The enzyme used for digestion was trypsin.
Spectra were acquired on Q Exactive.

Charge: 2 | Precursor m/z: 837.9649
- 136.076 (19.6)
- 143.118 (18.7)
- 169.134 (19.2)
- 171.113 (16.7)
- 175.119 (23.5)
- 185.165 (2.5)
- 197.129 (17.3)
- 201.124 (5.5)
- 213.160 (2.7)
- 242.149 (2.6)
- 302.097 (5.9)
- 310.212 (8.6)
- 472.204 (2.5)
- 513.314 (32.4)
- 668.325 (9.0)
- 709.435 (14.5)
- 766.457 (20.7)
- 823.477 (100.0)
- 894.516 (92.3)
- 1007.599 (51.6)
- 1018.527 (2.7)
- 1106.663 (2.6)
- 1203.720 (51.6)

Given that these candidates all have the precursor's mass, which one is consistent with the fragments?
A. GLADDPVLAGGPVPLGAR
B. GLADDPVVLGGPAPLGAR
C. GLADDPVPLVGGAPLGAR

Answer A: GLADDPVLAGGPVPLGAR.

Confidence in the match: 99%
Assignments: a2 = 143.118; int. PV-CO = 169.134; b2 = 171.113; y1 = 175.119; int. VL-CO = 185.165; int. PV = 197.129; int. VL = 213.160; b3 = 242.149; int. ADD = 302.097; int. PVL = 310.212; b5 = 472.204; y5 = 513.314; b7 = 668.325; y7 = 709.435; y8 = 766.457; y9 = 823.477; y10 = 894.516; y11 = 1007.599; y12 = 1106.663; y13 = 1203.720